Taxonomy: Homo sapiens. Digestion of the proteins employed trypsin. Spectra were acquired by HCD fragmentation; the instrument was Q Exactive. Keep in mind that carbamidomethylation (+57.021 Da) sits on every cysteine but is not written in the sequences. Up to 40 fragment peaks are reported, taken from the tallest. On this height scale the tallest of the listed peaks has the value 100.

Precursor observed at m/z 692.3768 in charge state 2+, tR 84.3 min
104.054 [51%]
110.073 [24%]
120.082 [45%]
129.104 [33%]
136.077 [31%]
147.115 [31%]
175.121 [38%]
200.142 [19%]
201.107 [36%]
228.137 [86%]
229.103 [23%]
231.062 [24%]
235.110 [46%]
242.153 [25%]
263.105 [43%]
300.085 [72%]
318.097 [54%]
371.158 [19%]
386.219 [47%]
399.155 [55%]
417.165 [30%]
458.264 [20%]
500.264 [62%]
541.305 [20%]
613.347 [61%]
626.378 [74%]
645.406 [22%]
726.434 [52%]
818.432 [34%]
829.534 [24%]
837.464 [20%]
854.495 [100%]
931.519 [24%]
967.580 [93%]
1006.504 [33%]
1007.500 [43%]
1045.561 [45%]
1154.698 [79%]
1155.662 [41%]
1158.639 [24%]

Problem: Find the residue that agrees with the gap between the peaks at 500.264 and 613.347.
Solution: With a residue mass of 113.084, leucine or isoleucine (L/I) matches the gap of 113.083.

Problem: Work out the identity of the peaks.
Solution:
ion	m/z
y1	175.121
y3	386.219
y4	500.264
y5	613.347
y6	726.434
y7	854.495
y8	967.580
b2	231.062
b3	318.097
b4	417.165
y7-17	837.464
b3-18	300.085
b4-18	399.155
int. LN-28	200.142
int. LN	228.137
int. IQ	242.153

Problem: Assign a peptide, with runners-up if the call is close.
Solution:
* DDSVIQLLNPNR 99%

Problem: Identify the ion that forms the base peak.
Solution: m/z 854.495 is y7: the last 7 residues (QLLNPNR), charge 1+.